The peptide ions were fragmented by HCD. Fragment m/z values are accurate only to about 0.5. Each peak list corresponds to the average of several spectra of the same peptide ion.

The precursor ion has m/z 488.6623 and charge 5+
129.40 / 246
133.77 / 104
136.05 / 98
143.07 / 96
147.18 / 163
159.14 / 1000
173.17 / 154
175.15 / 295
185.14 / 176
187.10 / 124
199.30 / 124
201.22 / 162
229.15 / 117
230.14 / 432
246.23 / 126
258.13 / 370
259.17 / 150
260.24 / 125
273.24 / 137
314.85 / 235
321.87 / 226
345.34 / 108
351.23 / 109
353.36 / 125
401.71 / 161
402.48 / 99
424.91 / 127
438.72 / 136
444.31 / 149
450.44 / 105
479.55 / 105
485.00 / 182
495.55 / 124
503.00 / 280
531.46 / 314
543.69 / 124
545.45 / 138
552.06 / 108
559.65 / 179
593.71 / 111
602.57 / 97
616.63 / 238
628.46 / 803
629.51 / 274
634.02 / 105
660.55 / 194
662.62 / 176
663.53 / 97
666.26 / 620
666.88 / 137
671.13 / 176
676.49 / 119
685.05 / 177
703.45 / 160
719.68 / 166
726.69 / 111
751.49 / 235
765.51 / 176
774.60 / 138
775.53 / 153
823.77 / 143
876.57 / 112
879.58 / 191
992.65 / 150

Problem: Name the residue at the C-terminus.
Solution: Arginine, i.e. R.

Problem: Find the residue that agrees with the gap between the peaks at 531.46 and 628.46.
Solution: Delta = 97.00; match: proline (P) (residue mass 97.05).

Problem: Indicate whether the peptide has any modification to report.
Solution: Yes, this peptide has carbamidomethylation on C4.

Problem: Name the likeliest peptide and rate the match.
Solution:
1. SVPC[Carbamidomethyl]PPRPPPPHQLNHPSVAVR (confidence 98%)

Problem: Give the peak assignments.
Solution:
  175.15 y(1)
  345.34 y(3)
  173.17 y(3)^2+
  531.46 y(5)
  628.46 y(6)
  314.85 y(6)^2+
  765.51 y(7)
  879.58 y(8)
  992.65 y(9)
  726.69 y(13)^2+
  823.77 y(15)^2+
  187.10 b(2)
  660.55 b(12)^2+
  159.14 a(2)
  444.31 y(4) or b(4)
  666.26 y(18)^3+ or b(18)^3+

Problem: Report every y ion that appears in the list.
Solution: y1, y3, y5, y6, y7, y8, y9, y13 and y15.